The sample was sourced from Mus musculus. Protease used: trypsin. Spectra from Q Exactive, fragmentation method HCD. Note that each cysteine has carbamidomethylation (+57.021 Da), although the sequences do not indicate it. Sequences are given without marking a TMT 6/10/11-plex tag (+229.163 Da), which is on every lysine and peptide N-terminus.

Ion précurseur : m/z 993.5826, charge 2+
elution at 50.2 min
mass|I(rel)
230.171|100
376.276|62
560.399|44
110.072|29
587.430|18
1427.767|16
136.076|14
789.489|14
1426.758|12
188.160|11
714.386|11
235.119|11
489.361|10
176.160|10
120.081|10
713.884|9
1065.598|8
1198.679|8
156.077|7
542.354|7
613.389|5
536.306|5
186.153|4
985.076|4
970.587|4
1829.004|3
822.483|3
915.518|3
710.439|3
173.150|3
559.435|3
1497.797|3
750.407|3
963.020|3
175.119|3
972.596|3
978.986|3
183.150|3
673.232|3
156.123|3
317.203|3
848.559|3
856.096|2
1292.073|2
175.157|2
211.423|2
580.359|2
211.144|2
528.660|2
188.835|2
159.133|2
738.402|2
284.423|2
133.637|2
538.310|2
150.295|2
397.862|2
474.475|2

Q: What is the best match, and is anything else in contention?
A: KSDFEVFDALK - 99%

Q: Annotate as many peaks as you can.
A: 376.276: y1, 489.361: y2, 560.399: y3, 822.483: y5, 587.430: b1, 789.489: b3, 1065.598: b5, 1426.758: b8, 713.884: b8^2, 1497.797: b9, 559.435: a1, 985.076: prec-NH3^2, 120.081: imm F, 230.171: cleaved tag, 714.386: b8^2 isotope, 1427.767: b8 isotope

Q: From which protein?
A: 5'-AMP-activated protein kinase subunit beta-2 (Prkab2, Q6PAM0), residues 156 to 166.

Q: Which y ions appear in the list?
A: y1, y2, y3 and y5.

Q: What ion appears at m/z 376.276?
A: It is y1 at m/z 376.276: the last residue (K), charge 1+.

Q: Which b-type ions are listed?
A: b1, b3, b5, b8 and b9.